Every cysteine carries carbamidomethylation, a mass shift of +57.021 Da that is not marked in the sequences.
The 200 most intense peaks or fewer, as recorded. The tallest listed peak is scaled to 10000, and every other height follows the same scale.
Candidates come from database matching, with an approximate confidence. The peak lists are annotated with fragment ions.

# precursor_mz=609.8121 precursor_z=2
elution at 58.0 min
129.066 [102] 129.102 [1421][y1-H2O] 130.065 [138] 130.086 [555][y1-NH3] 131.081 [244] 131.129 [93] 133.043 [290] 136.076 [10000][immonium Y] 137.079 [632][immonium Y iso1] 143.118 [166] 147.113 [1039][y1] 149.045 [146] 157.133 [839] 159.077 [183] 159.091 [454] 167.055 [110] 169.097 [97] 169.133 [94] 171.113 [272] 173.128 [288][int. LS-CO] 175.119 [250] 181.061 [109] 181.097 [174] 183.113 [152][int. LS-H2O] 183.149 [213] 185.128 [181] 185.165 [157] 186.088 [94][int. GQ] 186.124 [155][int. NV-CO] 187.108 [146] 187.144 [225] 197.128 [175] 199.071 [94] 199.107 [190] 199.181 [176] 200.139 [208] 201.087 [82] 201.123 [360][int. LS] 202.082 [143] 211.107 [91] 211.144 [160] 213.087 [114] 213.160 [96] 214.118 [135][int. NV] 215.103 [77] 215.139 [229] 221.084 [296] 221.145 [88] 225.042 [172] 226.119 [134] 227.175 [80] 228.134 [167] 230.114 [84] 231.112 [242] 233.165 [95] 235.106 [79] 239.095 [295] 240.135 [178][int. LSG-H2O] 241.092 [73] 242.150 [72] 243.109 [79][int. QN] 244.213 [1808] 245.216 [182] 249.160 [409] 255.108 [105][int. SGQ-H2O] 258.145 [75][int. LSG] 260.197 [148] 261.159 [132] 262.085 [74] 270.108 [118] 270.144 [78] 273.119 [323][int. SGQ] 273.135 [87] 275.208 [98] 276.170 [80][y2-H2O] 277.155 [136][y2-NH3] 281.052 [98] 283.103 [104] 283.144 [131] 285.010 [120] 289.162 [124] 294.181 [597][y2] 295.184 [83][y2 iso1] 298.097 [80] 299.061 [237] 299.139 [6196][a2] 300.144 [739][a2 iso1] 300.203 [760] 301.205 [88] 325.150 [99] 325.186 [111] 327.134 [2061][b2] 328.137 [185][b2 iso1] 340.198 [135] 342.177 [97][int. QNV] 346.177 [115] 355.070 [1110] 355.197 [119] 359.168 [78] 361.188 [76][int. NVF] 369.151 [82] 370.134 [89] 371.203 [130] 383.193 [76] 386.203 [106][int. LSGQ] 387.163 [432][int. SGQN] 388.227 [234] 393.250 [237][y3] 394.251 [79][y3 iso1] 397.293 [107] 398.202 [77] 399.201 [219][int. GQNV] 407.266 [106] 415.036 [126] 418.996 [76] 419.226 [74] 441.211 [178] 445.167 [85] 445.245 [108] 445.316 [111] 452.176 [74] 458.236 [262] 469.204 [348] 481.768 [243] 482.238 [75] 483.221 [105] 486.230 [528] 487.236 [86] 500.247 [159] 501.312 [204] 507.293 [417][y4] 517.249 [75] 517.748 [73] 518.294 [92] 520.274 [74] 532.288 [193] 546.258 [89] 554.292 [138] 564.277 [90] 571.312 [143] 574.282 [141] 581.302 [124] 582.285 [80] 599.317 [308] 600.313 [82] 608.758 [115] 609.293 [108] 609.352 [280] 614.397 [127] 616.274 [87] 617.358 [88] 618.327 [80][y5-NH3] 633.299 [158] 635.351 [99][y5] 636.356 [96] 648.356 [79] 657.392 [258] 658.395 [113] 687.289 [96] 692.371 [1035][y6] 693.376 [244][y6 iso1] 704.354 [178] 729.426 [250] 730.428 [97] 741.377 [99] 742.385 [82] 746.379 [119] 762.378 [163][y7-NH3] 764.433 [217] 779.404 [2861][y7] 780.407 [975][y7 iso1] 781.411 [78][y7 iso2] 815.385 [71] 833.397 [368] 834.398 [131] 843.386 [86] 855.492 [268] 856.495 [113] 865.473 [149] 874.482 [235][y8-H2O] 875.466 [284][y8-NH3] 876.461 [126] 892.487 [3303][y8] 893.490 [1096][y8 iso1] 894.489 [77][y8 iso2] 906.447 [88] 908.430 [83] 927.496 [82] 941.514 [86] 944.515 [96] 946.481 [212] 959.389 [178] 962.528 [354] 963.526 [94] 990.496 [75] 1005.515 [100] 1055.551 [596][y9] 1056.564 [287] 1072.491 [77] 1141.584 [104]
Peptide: YYLSGQNVFK
Estimated confidence: almost certain, 99%
PTMs: none | Chemical formula: C58H83N13O16 | Precursor mass error: +1.3 ppm | Cleavages seen: 9 of 9 | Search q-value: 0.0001 | From protein: Uncharacterized protein (EHI_007490, C4LYC1) | Residues: 69-78 | Taxon: Entamoeba histolytica | Stretches of unproven order: none

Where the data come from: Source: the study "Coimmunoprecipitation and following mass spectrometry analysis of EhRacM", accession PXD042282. Sample from Entamoeba histolytica HM-1:IMSS. Proteins were cut into peptides with trypsin. Spectra from Orbitrap Fusion Lumos.